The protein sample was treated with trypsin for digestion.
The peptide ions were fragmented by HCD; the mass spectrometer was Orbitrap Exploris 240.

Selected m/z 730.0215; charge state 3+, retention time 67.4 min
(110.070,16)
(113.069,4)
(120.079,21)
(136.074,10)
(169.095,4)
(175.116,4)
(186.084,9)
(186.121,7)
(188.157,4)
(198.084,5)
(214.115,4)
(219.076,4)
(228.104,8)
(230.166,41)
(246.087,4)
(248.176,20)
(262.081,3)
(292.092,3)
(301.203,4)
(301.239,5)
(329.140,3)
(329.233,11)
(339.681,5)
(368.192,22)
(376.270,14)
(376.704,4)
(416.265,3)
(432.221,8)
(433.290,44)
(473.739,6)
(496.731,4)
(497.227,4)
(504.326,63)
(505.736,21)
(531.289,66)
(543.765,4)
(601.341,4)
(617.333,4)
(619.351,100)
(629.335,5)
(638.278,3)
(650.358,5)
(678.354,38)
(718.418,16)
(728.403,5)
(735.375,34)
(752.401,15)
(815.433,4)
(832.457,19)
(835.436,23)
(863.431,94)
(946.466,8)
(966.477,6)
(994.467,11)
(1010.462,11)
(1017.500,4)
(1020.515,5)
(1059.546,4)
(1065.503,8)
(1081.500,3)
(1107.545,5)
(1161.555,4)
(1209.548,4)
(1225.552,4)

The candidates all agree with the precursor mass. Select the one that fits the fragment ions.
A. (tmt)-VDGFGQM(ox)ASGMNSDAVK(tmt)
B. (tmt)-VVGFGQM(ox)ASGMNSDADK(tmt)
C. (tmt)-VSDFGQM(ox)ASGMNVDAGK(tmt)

Best fit: C
Matched b and y fragment ions: 2 for A, 2 for B and 17 for C.

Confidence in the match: 99%
Ion assignments: 619.351 is y4; 863.431 is b6; 531.289 is b3; 504.326 is y3; 433.290 is y2; 230.166 is tag ion; 678.354 is b4; 735.375 is b5; 835.436 is a6; 120.079 is Imm-F; 832.457 is y6; 718.418 is y5; 376.270 is y1; 1010.462 is b7; 329.233 is b1; 186.084 is GQ internal; 946.466 is y7-NH3; 186.121 is NV-CO internal; 473.739 is y7-NH3^2+; 1020.515 is y8; 301.239 is a1; 650.358 is a4; 1107.545 is y9; 219.076 is M(ox)A internal; 246.087 is MN internal; 214.115 is NV internal; 815.433 is y6-NH3; 1161.555 is y10-NH3; 1225.552 is b10; 601.341 is y4-H2O; 1017.500 is b8-CH4SO; 416.265 is b2; 1081.500 is b8; 329.140 is NVD internal